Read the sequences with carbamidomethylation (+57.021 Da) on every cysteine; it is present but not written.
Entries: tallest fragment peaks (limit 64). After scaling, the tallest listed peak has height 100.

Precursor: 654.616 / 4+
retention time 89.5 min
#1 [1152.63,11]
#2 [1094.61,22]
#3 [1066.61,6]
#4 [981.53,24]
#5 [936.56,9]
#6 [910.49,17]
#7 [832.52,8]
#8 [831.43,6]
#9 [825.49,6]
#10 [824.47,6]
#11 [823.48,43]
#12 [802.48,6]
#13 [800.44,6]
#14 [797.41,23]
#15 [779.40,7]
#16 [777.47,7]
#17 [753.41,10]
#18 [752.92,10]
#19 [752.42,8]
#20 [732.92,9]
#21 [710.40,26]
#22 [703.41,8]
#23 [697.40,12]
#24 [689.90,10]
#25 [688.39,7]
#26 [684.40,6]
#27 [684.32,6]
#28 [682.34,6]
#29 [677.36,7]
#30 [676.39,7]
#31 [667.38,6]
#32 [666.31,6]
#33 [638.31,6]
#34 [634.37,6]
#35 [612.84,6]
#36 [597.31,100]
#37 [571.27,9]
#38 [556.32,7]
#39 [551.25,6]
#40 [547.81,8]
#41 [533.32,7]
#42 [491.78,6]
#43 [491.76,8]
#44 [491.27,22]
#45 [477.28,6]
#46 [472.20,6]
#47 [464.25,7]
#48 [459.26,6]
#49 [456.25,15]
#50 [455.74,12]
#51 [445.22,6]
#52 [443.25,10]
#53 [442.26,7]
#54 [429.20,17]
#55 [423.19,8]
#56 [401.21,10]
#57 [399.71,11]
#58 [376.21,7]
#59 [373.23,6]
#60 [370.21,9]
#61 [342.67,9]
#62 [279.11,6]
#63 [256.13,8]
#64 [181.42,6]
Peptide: HGPHPASLIALQQISELLLPHTSR
Assignment confidence: almost certain, 99%
Could also be: none close
PTMs: none | Share of listed intensity explained: 63% | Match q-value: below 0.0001 | Neutral mass: 2614.435 Da
Interpreted peaks: int(PAS) (256.13), b7²⁺ (342.67), int(LQQ) (370.21), a4 (401.21), b4 (429.20), int(ISEL) (443.25), b9²⁺ (455.74), b10²⁺ (491.27), b11²⁺ (547.81), y5 (597.31), b7-H2O (666.31), b7 (684.32), y12-H2O²⁺ (688.39), y12²⁺ (697.40), y6 (710.40), y13-H2O²⁺ (752.42), y13-NH3²⁺ (752.92), b8-H2O (779.40), b8 (797.41), y7 (823.48), b16-H2O²⁺ (831.43), b9 (910.49), y8 (936.56), b10 (981.53), a11 (1066.61), b11 (1094.61), y10 (1152.63)

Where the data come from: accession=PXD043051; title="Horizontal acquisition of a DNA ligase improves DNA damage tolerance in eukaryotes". Sample source (organism): Adineta vaga. Experimental condition: material: whole animal soluble protein extract. The protease here was trypsin. MS instrument: timsTOF Pro.